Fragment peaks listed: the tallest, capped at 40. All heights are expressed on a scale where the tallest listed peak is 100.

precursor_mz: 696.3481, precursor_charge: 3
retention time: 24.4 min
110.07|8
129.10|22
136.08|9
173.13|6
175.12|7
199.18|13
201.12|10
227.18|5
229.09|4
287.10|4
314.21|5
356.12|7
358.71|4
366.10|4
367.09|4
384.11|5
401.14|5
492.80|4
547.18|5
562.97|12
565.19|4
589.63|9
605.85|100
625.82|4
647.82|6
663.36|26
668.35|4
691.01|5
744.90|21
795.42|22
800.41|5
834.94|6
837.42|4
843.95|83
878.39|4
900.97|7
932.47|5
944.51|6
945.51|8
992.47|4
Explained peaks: y1 (175.12); y8++ (492.80); y10++ (605.85); y11++ (663.36); y12++ (744.90); y13++ (795.42); y14++ (843.95); y15++ (900.97); b3 (287.10); b4 (401.14); y14-H2O++ (834.94); b4-NH3 (384.11); internal-LI-CO (199.18); internal-LI (227.18); internal-NN (229.09); Y immonium (136.08)
Top candidate: GDNNPTYDPELIRAEQVR
Probability correct: 0.90
Share of listed intensity explained: 67% | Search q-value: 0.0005 | Protein match: Microsomal signal peptidase 21 KD subunit (MMP0387, Q6M084)

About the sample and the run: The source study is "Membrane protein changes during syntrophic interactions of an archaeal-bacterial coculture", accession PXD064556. Species listed for the study: Nitratidesulfovibrio vulgaris str. Hildenborough and Methanococcus maripaludis S2. Experimental condition: treatment: monoculture; material: whole cells; medium: CCMA medium, anaerobic, 37 °C; time: stationary phase. The peptides result from digestion with trypsin. Note that the data were acquired on Orbitrap Exploris 480 with HCD fragmentation.